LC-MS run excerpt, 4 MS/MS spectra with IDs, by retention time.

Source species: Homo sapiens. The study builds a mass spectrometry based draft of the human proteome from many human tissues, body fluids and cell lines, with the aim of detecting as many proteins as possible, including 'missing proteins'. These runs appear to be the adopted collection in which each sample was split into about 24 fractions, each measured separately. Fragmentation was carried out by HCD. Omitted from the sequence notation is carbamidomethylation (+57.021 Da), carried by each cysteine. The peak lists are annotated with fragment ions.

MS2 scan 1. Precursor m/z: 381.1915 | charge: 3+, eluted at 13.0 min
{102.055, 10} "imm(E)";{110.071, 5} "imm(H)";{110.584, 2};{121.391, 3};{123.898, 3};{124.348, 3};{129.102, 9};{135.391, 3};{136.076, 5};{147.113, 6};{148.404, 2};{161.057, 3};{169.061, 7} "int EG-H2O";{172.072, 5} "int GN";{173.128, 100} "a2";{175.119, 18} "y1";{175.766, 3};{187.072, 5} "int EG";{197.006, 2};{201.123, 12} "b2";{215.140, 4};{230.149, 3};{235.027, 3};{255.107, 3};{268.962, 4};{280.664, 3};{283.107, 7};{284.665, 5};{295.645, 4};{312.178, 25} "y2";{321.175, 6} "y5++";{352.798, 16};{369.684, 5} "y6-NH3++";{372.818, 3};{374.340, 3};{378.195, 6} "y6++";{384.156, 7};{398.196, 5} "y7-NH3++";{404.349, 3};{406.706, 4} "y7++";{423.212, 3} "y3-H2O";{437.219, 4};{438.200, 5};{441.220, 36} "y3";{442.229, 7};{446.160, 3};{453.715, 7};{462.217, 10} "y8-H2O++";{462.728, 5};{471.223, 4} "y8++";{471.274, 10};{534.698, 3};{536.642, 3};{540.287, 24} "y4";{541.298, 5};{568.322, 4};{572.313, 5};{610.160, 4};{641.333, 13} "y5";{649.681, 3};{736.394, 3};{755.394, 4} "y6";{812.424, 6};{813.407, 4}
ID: SLEGNTVEHR
How sure: high, 99%
Theoretical neutral mass: 1140.5523 Da
Precursor error: +0.3 ppm
Intensity explained: 62%

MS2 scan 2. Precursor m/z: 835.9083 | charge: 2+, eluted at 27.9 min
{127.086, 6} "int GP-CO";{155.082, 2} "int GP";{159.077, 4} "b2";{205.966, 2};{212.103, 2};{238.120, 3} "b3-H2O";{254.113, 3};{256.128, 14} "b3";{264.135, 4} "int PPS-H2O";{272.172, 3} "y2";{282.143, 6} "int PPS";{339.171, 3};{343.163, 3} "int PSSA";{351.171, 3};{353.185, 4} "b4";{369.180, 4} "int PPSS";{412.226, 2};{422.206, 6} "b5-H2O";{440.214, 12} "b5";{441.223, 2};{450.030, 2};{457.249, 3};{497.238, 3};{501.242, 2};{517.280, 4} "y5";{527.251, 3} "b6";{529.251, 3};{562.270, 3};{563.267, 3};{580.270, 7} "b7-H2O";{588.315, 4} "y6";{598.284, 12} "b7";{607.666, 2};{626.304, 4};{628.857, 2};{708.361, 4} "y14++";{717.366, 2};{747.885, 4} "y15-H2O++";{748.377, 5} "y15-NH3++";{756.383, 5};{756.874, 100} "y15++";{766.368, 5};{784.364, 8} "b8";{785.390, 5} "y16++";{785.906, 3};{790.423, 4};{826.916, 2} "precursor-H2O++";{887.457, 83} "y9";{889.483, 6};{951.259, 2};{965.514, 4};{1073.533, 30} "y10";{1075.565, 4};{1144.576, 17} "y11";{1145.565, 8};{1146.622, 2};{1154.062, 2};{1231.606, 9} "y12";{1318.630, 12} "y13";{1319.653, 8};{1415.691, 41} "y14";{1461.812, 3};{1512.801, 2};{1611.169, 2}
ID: TGPPSSAWPTTAGTSPR
How sure: high, 99%
Theoretical neutral mass: 1669.8060 Da
Precursor error: -2.4 ppm
Intensity explained: 80%

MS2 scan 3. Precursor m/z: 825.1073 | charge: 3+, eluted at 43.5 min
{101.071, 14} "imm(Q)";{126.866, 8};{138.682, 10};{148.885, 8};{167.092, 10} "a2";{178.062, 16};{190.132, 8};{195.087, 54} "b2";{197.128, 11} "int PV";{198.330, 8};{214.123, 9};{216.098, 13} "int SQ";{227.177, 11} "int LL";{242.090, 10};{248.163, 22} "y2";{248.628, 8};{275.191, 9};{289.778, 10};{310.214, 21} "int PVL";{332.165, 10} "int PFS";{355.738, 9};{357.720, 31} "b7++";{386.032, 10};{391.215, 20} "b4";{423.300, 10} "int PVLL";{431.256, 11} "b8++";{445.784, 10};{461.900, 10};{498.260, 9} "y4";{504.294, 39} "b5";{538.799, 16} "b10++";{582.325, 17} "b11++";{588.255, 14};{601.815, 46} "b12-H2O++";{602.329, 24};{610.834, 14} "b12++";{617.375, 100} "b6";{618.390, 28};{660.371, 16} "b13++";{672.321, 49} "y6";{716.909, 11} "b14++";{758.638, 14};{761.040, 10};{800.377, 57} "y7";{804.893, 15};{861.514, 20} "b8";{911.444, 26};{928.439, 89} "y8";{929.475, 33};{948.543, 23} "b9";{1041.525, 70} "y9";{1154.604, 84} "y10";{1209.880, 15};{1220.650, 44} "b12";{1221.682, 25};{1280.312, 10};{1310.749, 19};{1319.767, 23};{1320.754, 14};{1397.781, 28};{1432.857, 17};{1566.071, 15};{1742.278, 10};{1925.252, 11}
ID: GHPVLLPFSQSGVLIQQSSSYTK
How sure: high, 99%
Theoretical neutral mass: 2472.3013 Da
Precursor error: -0.5 ppm
Intensity explained: 66%

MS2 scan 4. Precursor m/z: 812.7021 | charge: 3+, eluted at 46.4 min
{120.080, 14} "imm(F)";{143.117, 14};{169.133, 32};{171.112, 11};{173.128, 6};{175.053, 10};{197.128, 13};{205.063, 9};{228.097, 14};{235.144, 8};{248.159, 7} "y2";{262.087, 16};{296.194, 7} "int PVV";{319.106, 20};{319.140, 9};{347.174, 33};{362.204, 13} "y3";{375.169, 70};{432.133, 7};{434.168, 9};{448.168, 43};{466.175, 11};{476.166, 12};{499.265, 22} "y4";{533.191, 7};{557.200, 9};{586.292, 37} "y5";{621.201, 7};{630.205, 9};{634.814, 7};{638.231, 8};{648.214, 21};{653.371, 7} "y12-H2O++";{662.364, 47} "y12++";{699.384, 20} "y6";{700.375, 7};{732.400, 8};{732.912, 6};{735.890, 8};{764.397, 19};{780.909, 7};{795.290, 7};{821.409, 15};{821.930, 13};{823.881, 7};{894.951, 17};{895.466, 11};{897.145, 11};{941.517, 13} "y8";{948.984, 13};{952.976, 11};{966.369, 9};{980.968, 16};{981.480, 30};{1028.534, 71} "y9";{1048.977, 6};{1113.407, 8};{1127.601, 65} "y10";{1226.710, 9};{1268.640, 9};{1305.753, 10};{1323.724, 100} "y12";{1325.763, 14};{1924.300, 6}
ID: CGLCGDFN(deam)GMPVVSELLSHNTK
How sure: fairly high, 90%
Theoretical neutral mass: 2435.0920 Da
Precursor error: -3.1 ppm
Intensity explained: 38%